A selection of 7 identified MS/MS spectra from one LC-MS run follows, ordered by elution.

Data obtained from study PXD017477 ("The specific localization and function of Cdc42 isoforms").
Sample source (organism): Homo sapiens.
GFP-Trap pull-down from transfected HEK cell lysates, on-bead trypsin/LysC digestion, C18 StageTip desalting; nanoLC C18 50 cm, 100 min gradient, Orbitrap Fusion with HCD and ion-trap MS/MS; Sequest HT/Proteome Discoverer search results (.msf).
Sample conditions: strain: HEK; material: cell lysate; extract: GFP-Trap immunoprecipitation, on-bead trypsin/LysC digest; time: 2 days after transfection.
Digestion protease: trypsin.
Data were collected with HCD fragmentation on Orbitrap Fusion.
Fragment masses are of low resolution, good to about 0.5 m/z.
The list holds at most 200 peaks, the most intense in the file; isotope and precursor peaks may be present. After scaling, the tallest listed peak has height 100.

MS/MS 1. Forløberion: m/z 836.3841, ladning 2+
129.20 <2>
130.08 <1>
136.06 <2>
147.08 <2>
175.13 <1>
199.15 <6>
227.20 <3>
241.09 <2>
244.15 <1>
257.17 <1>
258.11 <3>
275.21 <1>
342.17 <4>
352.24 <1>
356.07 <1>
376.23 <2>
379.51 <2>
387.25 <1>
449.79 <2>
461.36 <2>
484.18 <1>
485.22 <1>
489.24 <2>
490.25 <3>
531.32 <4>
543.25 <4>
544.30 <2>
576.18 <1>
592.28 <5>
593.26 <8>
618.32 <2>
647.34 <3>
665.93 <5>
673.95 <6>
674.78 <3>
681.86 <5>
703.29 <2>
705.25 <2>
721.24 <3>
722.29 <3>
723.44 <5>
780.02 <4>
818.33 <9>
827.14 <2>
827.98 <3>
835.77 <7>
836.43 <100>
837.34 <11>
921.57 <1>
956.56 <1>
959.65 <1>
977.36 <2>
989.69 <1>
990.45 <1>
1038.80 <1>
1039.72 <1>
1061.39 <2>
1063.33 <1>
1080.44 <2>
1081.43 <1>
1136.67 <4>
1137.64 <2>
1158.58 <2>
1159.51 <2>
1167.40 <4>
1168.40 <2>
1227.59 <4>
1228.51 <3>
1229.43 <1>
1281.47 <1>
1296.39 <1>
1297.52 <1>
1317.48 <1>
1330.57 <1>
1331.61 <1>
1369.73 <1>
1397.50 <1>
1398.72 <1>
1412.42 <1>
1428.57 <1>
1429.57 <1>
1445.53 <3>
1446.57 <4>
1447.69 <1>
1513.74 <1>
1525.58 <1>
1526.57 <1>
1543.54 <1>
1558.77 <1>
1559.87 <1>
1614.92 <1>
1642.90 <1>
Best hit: ILDYSCSQDRDTQK (prob. 0.90)
Organism: Homo sapiens | Neutral mass: 1670.754 Da
Fragment assignments: 136.06 is Y immonium, 147.08 is y1, 199.15 is a2, 227.20 is b2, 257.17 is y2-H2O, 258.11 is y2-NH3, 275.21 is y2, 342.17 is b3, 376.23 is y3, 489.24 is y8²⁺, 592.28 is b5, 647.34 is y5, 665.93 is y11²⁺, 723.44 is y12²⁺, 780.02 is y13²⁺, 977.36 is y8, 1063.33 is y9-NH3, 1080.44 is y9, 1081.43 is y9 isotope, 1167.40 is y10, 1168.40 is y10 isotope, 1296.39 is b11, 1297.52 is b11 isotope, 1330.57 is y11, 1331.61 is y11 isotope, 1369.73 is a12, 1397.50 is b12, 1428.57 is y12-NH3, 1429.57 is y12-NH3 isotope, 1445.53 is y12, 1525.58 is b13, 1526.57 is b13 isotope, 1558.77 is y13, 1559.87 is y13 isotope

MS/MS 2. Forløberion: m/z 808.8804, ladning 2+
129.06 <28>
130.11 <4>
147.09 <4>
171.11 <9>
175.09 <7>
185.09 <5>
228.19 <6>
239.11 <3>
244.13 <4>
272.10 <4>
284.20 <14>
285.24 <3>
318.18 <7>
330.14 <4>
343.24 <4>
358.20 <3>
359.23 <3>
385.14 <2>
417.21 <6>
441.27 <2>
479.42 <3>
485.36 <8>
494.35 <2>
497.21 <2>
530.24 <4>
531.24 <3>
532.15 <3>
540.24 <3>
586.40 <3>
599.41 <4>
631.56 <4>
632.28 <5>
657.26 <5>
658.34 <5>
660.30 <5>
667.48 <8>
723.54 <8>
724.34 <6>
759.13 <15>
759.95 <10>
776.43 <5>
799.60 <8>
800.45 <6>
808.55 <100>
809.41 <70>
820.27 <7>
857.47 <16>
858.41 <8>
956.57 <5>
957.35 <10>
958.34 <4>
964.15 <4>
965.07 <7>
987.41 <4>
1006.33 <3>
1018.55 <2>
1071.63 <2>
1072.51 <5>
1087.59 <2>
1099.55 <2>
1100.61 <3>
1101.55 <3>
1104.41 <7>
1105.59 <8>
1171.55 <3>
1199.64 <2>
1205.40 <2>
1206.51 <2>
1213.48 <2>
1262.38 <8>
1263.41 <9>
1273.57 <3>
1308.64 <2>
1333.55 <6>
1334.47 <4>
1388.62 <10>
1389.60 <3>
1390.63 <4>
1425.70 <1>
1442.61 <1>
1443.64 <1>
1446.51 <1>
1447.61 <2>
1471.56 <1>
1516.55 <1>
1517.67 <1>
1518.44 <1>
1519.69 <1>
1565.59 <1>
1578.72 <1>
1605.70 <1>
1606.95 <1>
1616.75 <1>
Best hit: VALAGTFHYYSCER (prob. 0.90)
Organism: Homo sapiens | Neutral mass: 1615.746 Da
Fragment assignments: 171.11 is b2, 175.09 is y1, 284.20 is b3, 479.42 is y7²⁺, 485.36 is a6, 657.26 is y5, 660.30 is b7, 667.48 is y11²⁺, 759.13 is y13²⁺, 820.27 is y6, 957.35 is y7, 958.34 is y7 isotope, 1087.59 is y8-NH3, 1104.41 is y8, 1105.59 is b10-H2O, 1205.40 is y9, 1262.38 is y10, 1333.55 is y11, 1334.47 is y11 isotope, 1442.61 is b13, 1443.64 is b13 isotope, 1446.51 is y12

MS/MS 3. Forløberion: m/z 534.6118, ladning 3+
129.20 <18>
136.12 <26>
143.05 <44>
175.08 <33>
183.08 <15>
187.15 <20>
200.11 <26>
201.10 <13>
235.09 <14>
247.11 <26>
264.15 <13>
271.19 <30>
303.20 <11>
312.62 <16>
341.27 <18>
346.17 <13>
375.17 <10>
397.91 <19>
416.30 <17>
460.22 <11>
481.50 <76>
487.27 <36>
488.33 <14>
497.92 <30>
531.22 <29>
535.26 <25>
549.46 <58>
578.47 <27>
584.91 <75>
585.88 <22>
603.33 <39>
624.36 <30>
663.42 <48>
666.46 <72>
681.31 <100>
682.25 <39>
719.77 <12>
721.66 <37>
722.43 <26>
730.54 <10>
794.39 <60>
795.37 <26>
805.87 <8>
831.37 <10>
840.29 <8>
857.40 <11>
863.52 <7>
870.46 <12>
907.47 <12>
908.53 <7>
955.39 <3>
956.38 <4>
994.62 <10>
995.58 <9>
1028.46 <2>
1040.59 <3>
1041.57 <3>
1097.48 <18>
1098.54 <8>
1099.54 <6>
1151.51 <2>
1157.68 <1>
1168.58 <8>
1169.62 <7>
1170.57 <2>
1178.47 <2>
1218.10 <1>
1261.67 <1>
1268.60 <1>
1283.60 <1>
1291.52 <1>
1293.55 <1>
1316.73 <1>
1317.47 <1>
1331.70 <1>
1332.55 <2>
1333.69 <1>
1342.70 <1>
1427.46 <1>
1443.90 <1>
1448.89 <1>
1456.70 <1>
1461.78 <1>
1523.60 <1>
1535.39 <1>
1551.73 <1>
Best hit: AAQYACSLLGHALQR (prob. 0.90)
Organism: Homo sapiens | Neutral mass: 1600.814 Da
Fragment assignments: 136.12 is Y immonium, 143.05 is b2, 175.08 is y1, 271.19 is b3, 303.20 is y2, 312.62 is y5²⁺, 341.27 is y6²⁺, 397.91 is y7²⁺, 416.30 is y3, 487.27 is y4, 488.33 is y4 isotope, 497.92 is y9²⁺, 549.46 is y10²⁺, 584.91 is y11²⁺, 624.36 is y5, 663.42 is y6-H2O, 666.46 is y12²⁺, 681.31 is y6, 682.25 is y6 isotope, 730.54 is y13²⁺, 794.39 is y7, 795.37 is y7 isotope, 907.47 is y8, 908.53 is y8 isotope, 994.62 is y9, 1097.48 is y10 or b11-H2O, 1168.58 is y11, 1331.70 is y12

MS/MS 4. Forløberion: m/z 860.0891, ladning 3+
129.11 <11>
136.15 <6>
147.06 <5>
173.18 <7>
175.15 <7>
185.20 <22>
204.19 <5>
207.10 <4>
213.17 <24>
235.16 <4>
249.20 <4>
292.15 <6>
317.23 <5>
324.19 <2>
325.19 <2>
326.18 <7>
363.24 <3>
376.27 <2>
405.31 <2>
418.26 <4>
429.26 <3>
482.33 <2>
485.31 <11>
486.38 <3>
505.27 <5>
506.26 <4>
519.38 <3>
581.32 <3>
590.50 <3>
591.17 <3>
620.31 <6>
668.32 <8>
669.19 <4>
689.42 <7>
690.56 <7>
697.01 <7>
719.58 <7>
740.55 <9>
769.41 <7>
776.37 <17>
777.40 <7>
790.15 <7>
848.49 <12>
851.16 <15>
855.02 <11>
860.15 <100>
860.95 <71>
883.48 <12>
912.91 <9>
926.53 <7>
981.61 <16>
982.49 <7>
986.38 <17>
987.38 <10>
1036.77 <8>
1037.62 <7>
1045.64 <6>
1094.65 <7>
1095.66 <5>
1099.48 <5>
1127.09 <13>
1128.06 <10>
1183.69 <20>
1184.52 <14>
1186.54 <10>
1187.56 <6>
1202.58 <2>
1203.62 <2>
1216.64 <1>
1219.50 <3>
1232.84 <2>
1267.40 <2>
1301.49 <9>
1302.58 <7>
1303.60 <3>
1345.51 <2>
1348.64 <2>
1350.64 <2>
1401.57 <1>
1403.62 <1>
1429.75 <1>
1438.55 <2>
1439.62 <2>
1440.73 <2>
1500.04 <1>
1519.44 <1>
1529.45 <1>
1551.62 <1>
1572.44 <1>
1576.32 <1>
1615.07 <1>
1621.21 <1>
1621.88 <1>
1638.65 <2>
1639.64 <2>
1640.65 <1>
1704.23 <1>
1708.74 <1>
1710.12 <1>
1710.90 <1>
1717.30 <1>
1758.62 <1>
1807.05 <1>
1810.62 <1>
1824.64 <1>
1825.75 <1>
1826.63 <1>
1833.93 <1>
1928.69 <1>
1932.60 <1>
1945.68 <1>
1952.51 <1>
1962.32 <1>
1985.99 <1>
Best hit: LVLYQHWSLHDSLCNTSYTAAR (prob. 0.90)
Organism: Homo sapiens | Neutral mass: 2577.245 Da
Fragment assignments: 136.15 is Y immonium, 175.15 is y1, 185.20 is a2, 213.17 is b2, 317.23 is y3, 326.18 is b3, 418.26 is y4, 581.32 is y5, 668.32 is y6, 669.19 is y6 isotope, 697.01 is b11²⁺, 740.55 is b12²⁺, 769.41 is y7, 776.37 is y14²⁺, 848.49 is b14²⁺, 883.48 is y8, 912.91 is y16²⁺, 981.61 is y17²⁺, 986.38 is y9, 987.38 is y9 isotope, 1036.77 is y18-H2O²⁺ or y18-NH3²⁺, 1045.64 is y18²⁺, 1099.48 is y10, 1127.09 is y19²⁺, 1183.69 is y20²⁺, 1186.54 is y11, 1187.56 is y11 isotope, 1202.58 is b21²⁺, 1301.49 is y12, 1302.58 is y12 isotope, 1438.55 is y13, 1551.62 is y14, 1638.65 is y15, 1639.64 is y15 isotope, 1824.64 is y16, 1825.75 is y16 isotope

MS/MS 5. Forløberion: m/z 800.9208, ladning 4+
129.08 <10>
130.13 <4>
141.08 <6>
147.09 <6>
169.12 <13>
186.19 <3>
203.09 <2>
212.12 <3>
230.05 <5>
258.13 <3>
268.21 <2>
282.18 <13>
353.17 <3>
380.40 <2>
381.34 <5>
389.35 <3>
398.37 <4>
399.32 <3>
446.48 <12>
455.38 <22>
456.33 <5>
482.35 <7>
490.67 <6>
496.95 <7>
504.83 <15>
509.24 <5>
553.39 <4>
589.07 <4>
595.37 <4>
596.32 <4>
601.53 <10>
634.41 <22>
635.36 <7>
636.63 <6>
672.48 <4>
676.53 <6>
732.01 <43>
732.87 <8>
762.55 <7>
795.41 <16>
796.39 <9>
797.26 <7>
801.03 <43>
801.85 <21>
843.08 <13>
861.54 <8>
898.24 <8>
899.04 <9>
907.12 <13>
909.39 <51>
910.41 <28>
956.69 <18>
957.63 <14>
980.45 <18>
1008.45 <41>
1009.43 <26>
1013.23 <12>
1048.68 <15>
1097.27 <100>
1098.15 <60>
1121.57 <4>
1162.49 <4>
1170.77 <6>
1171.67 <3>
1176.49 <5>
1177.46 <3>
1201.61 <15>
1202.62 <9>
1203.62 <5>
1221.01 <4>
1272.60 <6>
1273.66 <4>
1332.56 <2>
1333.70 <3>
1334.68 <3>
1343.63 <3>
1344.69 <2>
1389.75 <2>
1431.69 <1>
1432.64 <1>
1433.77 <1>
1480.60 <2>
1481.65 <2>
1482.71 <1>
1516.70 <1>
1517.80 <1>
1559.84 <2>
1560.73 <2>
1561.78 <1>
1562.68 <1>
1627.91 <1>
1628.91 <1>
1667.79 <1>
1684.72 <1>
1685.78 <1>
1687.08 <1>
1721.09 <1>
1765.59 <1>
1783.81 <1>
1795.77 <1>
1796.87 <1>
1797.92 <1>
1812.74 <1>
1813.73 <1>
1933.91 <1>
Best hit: QRFFTDNVPALVQGFHAAPQDVKPNYLK (prob. 0.98)
Explained intensity: 62% | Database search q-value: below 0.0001 | Organism: Homo sapiens | Neutral mass: 3199.654 Da
Fragment assignments: 129.08 is y1-H2O, 147.09 is y1, 212.12 is y3²⁺, 268.21 is b2-NH3, 398.37 is b6²⁺, 455.38 is b7²⁺, 504.83 is b8²⁺, 601.53 is y10²⁺, 634.41 is y5, 635.36 is y5 isotope, 672.48 is y12²⁺, 732.01 is y20³⁺, 762.55 is y6, 795.41 is b6, 796.39 is b6 isotope, 843.08 is y15²⁺, 861.54 is y7, 898.24 is y16-H2O²⁺, 907.12 is y16²⁺, 909.39 is b7, 910.41 is b7 isotope, 956.69 is y17²⁺, 980.45 is a8, 1008.45 is b8, 1009.43 is b8 isotope, 1013.23 is y18²⁺, 1048.68 is y19²⁺, 1097.27 is y20²⁺, 1170.77 is b21²⁺, 1176.49 is b10, 1177.46 is b10 isotope, 1201.61 is y10, 1202.62 is y10 isotope, 1343.63 is y12, 1344.69 is y12 isotope, 1627.91 is y14, 1628.91 is y14 isotope

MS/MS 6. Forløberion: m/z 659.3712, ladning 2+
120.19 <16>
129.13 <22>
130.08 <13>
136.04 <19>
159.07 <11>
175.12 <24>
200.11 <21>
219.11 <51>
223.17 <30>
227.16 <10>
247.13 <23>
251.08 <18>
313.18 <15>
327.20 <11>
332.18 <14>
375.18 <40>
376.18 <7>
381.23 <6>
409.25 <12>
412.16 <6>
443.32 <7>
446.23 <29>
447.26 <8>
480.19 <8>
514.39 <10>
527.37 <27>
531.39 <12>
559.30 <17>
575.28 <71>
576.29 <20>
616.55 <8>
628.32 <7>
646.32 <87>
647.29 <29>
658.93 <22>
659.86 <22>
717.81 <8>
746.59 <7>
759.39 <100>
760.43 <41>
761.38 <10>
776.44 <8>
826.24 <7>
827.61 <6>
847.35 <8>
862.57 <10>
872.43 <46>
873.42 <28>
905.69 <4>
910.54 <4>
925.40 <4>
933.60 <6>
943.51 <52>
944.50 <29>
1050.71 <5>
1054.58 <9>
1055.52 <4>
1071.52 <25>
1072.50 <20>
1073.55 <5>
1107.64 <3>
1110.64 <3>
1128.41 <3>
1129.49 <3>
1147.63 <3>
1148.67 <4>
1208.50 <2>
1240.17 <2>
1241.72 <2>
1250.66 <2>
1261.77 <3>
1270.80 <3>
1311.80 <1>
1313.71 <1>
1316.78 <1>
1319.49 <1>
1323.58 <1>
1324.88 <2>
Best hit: FVQALLAPCSLR (prob. 0.90)
Organism: Homo sapiens | Neutral mass: 1316.728 Da
Fragment assignments: 175.12 is y1, 219.11 is a2, 247.13 is b2, 375.18 is y3 or b3, 446.23 is b4, 447.26 is b4 isotope, 527.37 is y10-H2O²⁺, 531.39 is a5, 559.30 is b5, 575.28 is y5, 576.29 is y5 isotope, 628.32 is y6-H2O, 646.32 is y6, 647.29 is y6 isotope, 759.39 is y7, 760.43 is y7 isotope, 872.43 is y8, 873.42 is y8 isotope, 943.51 is y9, 944.50 is y9 isotope, 1054.58 is y10-NH3, 1055.52 is y10-NH3 isotope, 1071.52 is y10, 1072.50 is y10 isotope

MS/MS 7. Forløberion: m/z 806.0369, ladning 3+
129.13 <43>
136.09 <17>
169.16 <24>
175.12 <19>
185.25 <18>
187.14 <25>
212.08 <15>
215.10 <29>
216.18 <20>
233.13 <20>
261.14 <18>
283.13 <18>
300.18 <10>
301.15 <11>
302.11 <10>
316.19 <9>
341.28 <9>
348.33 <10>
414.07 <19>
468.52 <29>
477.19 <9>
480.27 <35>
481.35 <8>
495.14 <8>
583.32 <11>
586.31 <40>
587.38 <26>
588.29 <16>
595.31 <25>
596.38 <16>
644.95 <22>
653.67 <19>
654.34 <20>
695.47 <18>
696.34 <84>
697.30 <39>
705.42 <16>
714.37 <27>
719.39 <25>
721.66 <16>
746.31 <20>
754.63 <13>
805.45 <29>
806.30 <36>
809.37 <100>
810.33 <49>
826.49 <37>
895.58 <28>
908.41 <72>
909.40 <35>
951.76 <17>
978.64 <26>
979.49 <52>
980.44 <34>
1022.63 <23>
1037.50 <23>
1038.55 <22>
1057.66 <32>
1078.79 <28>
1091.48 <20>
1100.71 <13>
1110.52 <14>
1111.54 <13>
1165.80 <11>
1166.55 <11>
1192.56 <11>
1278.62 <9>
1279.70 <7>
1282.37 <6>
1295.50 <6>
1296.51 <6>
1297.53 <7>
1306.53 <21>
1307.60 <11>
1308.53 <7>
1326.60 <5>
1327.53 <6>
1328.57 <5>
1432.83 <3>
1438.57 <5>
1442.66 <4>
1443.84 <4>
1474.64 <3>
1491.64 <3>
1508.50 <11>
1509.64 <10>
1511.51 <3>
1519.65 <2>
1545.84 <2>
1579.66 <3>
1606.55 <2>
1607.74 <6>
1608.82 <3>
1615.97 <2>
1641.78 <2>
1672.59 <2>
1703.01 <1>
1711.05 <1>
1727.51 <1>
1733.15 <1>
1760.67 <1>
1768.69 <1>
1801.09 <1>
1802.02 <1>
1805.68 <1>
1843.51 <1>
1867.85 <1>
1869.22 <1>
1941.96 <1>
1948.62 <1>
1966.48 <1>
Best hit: MEDEMDRLATNMAVITDFSAR (prob. 0.99)
Explained intensity: 46% | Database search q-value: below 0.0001 | Organism: Homo sapiens | Neutral mass: 2415.089 Da
Fragment assignments: 175.12 is y1, 233.13 is a2, 261.14 is b2, 316.19 is y3-NH3, 477.19 is a4, 480.27 is y4, 481.35 is y4 isotope, 595.31 is y5, 644.95 is b11-H2O²⁺, 653.67 is b11²⁺, 696.34 is y6, 697.30 is y6 isotope, 719.39 is b12²⁺ or y19³⁺, 809.37 is y7, 810.33 is y7 isotope, 908.41 is y8, 909.40 is y8 isotope, 979.49 is y9, 980.44 is y9 isotope, 1078.79 is y19²⁺, 1091.48 is b9, 1110.52 is y10, 1111.54 is y10 isotope, 1192.56 is b10, 1306.53 is b11, 1307.60 is b11 isotope, 1508.50 is b13, 1509.64 is b13 isotope, 1579.66 is a14, 1607.74 is b14, 1608.82 is b14 isotope